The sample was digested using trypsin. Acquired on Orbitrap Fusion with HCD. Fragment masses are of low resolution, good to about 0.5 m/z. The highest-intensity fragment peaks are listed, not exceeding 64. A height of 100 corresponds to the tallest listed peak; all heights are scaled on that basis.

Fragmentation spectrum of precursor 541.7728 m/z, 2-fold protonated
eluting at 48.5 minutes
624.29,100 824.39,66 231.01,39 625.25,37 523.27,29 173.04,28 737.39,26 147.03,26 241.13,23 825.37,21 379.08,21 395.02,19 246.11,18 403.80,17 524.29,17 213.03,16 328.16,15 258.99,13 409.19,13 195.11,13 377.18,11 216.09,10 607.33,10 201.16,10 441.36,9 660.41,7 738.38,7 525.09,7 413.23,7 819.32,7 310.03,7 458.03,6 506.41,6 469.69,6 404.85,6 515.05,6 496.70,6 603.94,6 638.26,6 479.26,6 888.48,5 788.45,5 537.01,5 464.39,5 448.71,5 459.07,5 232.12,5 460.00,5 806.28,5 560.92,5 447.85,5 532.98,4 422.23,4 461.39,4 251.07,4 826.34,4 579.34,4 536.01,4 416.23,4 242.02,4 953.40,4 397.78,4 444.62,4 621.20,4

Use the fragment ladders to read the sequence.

Charge 2+ and m/z 541.7728 put the neutral mass of the precursor at 1081.531 Da.

y series, C-terminal residue first, counted from water plus a proton (19.018):
y1 147.03: +128.01 = K/Q
y2 246.11: +99.08 = V
y3 409.19: +163.08 = Y
y4 523.27: +114.08 = N
y5 624.29: +101.02 = T
y6 737.39: +113.10 = L/I
y7 824.39: +87.00 = S
y8 953.40: +129.01 = E
Difference between MH+ and the last y ion: 129.14 = E

The sequence assigned to this spectrum is EESLTNYVK, and its computed mass is 1081.529 Da. Telling L from I or K from Q takes more than these masses.

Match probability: 99%
Peak annotations: 147.03 = y(1) | 246.11 = y(2) | 409.19 = y(3) | 523.27 = y(4) | 624.29 = y(5) | 737.39 = y(6) | 824.39 = y(7) | 953.40 = y(8) | 258.99 = b(2) | 607.33 = y(5)-NH3 | 403.80 = y(7)-H2O++ | 241.13 = b(2)-H2O | 328.16 = b(3)-H2O | 819.32 = b(7)-H2O | 231.01 = a(2) | 625.25 = y(5) M+1 | 738.38 = y(6) M+1 | 825.37 = y(7) M+1